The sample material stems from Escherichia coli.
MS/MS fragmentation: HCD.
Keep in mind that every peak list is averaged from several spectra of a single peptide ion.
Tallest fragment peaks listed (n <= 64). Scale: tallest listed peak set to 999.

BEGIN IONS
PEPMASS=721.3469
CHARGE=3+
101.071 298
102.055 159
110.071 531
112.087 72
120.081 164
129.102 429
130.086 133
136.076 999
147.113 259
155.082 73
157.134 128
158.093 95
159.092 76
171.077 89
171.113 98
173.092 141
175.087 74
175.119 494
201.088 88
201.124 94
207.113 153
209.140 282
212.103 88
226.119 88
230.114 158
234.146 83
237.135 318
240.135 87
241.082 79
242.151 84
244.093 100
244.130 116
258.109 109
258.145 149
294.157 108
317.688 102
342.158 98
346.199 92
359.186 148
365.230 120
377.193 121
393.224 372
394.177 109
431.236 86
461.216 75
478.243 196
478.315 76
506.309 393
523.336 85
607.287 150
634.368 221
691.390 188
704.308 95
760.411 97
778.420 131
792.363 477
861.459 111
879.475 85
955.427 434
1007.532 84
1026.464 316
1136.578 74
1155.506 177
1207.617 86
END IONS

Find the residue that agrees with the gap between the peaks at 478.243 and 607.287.
The interval measures 129.044 and matches glutamate (E), residue mass 129.043.

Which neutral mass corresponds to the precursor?
Mass (neutral) 2161.019 Da, computed as (m/z − 1.00728) × 3.

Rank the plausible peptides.
HVGVLQGSTQEAYANETW(+15.99)R
Conf.: firm
Other contenders: nothing close

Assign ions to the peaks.
y1 at 175.119 | y2 at 377.193 | y3 at 478.243 | y4 at 607.287 | y6 at 792.363 | y7 at 955.427 | y8 at 1026.464 | y9 at 1155.506 | b2 at 237.135 | b3 at 294.157 | b4 at 393.224 | b5 at 506.309 | b6 at 634.368 | b6(2+) at 317.688 | b7 at 691.390 | b7(2+) at 346.199 | b8 at 778.420 | b9 at 879.475 | b10 at 1007.532 | b11 at 1136.578 | b12 at 1207.617 | y1-NH3 at 158.093 | y2-H2O at 359.186 | y3-NH3 at 461.216 | y5-NH3 at 704.308 | b8-H2O at 760.411 | b9-H2O at 861.459 | b9-H2O(2+) at 431.236 | a2 at 209.140 | a4 at 365.230 | a5 at 478.315 | internal-EA-CO at 173.092 | internal-EA at 201.088 | internal-TQ-H2O at 212.103 | internal-TQ at 230.114 | internal-LQ at 242.151 | internal-NE at 244.093 | internal-QE at 258.109 | imm(Q) at 101.071 | imm(E) at 102.055 | imm(H) at 110.071 | imm(R-NH3) at 112.087 | imm(Y) at 136.076 | imm(W) at 159.092